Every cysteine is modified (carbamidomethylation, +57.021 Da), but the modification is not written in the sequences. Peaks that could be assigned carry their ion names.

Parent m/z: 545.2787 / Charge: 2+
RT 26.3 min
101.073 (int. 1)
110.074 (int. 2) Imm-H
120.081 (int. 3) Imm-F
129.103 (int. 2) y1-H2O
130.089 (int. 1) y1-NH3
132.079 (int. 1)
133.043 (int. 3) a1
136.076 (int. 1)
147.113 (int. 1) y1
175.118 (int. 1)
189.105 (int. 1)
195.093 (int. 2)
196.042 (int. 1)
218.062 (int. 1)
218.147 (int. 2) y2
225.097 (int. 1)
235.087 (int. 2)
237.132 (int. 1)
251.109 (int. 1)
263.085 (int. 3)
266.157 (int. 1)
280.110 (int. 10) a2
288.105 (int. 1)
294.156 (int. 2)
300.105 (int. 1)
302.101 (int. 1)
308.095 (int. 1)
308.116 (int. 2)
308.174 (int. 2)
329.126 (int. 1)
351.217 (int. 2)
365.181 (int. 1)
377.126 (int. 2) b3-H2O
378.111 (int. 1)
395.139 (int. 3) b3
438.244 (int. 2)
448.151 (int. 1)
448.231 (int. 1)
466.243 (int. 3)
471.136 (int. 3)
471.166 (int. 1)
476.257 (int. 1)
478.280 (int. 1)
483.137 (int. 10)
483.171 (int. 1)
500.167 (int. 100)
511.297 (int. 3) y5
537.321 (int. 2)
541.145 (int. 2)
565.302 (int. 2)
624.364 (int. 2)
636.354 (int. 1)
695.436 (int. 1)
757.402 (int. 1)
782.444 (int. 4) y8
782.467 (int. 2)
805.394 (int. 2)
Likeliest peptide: CFSALGHVAK
Estimated confidence: high
Mods: only the fixed ones
Explained intensity: 17%
Bond coverage: 5 of 9
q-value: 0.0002

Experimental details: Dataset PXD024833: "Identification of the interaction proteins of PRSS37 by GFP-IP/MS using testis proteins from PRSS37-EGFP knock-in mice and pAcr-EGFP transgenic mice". The sample derives from Mus musculus. The study seeks interaction partners of the testis serine protease PRSS37. GFP immunoprecipitations from testis lysates of PRSS37-EGFP knock-in heterozygous mice (three) were compared with those from pAcr-EGFP transgenic mice (three), which served as negative controls for nonspecific binding to anti-GFP beads. The sample: material: testis; genotype: pAcr-EGFP transgenic; extract: anti-GFP immunoprecipitation. The protease here was trypsin. Data were collected on TripleTOF 5600.